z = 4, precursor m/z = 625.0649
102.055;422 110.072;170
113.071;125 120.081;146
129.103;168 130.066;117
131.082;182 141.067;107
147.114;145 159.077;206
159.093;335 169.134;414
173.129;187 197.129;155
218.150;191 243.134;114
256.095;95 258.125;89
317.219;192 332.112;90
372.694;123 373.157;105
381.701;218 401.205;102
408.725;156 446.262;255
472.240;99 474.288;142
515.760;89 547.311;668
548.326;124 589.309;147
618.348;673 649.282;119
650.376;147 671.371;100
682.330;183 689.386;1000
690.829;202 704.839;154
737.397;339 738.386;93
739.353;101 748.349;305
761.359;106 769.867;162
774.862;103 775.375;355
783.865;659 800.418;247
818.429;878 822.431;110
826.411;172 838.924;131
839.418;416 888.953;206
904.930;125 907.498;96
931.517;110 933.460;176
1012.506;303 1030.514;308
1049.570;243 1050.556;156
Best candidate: GTDNEEVHKLAWDALEAATEVAK (prob. 0.99)
Modified residues: none
Theoretical neutral mass: 2496.2132 Da
Precursor error: +6.9 ppm
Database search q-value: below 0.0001
Neutral mass: 2496.230 Da
Order taken from the database: G1-T2, D3-W12
Fragment annotation:
147.11	y1
218.15	y2
317.22	y3
446.26	y4
547.31	y5
618.35	y6
689.39	y7
818.43	y8
931.52	y9
159.08	b2
690.83	b12++
748.35	b13++
783.87	b14++
904.93	b16++
129.10	y1-H2O
671.37	y7-H2O
800.42	y8-H2O
401.21	y8-NH3++
141.07	b2-H2O
256.10	b3-H2O
774.86	b14-H2O++
131.08	a2
243.13	int LE
258.13	int AW
102.06	imm(E)
110.07	imm(H)
159.09	imm(W)

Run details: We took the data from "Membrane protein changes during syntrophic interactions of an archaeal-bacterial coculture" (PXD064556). Organisms in this study: Nitratidesulfovibrio vulgaris str. Hildenborough and Methanococcus maripaludis S2. The sample: material: whole cells; medium: CCMA medium, anaerobic, 37 °C; time: stationary phase. The proteins were cleaved with trypsin. Instrument = Orbitrap Exploris 480; fragmentation = HCD.